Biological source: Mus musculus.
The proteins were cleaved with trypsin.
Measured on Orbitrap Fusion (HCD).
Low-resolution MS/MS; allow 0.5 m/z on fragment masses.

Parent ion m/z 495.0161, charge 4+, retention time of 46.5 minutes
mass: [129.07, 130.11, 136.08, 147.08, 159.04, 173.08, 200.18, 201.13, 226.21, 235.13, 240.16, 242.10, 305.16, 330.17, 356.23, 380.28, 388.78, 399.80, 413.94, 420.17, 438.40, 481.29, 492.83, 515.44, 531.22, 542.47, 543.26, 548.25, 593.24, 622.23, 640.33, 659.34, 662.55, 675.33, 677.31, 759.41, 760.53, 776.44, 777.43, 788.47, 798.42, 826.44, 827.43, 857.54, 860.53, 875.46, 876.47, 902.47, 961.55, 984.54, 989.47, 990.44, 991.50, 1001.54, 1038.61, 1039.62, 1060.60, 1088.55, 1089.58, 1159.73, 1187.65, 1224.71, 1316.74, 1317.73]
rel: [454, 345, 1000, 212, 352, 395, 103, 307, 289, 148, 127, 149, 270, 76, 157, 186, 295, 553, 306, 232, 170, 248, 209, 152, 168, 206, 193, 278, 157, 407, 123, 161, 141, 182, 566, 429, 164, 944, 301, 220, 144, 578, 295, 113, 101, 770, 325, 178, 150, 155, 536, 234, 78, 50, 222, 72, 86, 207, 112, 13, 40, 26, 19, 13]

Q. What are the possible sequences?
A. ISGLREPWYVVEKDGTK
Certainty: confident, 99%

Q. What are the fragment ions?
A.
* 129.07 = y1-18
* 136.08 = Imm-Y
* 147.08 = y1
* 159.04 = Imm-W
* 173.08 = a2
* 201.13 = b2
* 240.16 = b3-18
* 305.16 = y3
* 330.17 = y6-18^2
* 388.78 = y7^2
* 420.17 = y4
* 438.40 = y8^2
* 531.22 = y5-17
* 548.25 = y5
* 593.24 = y15^3 or b10-17^2
* 622.23 = y16^3
* 659.34 = y6-18
* 677.31 = y6
* 759.41 = y7-17
* 760.53 = y7-17 isotope
* 776.44 = y7
* 777.43 = y7 isotope
* 860.53 = y14^2
* 875.46 = y8
* 876.47 = y8 isotope
* 1038.61 = y9
* 1039.62 = y9 isotope
* 1224.71 = y10

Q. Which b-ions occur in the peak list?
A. b2.

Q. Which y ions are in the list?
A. y1, y3, y4, y5, y6, y7, y8, y9, y10, y14 and y16.

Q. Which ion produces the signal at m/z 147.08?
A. At m/z 147.08: y1, corresponding to the last residue (K), charge 1+.